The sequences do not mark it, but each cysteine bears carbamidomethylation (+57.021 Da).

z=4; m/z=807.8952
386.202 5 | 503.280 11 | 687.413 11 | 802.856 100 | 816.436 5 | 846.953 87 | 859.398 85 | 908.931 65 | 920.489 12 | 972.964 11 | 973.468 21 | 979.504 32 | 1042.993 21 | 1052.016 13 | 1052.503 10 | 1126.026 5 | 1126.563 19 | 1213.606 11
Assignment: [-17.0265]-QRFEADARQEAFGDLVQASFYEAIVEQK
How sure: strong
Not ruled out: n/a
Chemical formula: C144H214N38O47
Calculated mass: 3227.5524 Da
Cleavages seen: 10 of 27
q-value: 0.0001
Source protein: Trigger factor (tig, Q88KJ1)
Location: 56-83
Peak identities:
802.856  b14^2
859.398  b15^2
908.931  b16^2
979.504  y8
1042.993  b19-H2O^2
973.468  b17^2 M+1
1126.563  y9
503.280  y4
687.413  y6
1213.606  y10
972.964  b17^2
816.436  y7
386.202  y3-H2O

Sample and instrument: In terms of species, the sample is from Pseudomonas putida KT2440. The sample: strain: PaW85 (KT2440 isogenic); material: whole cells; genotype: truA deletion; medium: M9 glucose + casamino acids; time: mid-log phase. The proteins had been digested by trypsin. Instrument of acquisition: LTQ Orbitrap XL.